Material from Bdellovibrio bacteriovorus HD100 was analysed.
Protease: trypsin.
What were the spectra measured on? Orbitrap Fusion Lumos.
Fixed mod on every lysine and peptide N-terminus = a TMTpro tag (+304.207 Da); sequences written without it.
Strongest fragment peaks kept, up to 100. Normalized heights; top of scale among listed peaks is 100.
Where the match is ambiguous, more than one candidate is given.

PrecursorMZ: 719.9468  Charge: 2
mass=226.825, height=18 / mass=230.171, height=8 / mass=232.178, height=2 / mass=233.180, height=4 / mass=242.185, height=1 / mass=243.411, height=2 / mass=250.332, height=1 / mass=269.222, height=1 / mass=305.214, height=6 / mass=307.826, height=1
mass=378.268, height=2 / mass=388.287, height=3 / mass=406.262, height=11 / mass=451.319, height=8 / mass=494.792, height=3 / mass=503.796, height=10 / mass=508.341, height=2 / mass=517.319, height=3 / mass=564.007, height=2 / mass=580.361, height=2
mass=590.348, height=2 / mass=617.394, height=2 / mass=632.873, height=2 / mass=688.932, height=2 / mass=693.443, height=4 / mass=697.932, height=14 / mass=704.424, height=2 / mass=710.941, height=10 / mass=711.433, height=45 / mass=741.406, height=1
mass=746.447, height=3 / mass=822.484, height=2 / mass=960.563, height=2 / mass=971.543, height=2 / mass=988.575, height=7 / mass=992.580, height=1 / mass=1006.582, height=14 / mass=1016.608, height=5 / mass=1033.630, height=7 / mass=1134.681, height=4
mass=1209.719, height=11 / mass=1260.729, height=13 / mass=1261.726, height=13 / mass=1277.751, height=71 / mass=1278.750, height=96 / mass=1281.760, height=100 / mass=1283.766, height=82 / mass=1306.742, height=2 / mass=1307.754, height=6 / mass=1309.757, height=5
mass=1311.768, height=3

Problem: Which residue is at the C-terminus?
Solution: Lysine (K)

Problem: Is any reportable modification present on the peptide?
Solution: No reportable modification.

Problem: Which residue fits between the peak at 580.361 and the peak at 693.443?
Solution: The gap is 113.082, which matches leucine or isoleucine (L/I), residue mass 113.084.

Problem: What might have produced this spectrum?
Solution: TPSRLEK - probable

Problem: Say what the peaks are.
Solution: 451.32 (y1), 580.36 (y2), 693.44 (y3), 1033.63 (y6), 517.32 (y6++), 406.26 (b1), 590.35 (b3), 746.45 (b4), 988.58 (b6), 494.79 (b6++), 1016.61 (y6-NH3), 971.54 (b6-NH3), 378.27 (a1), 710.94 (precursor-H2O++), 711.43 (precursor-NH3++), 305.21 (intact tag)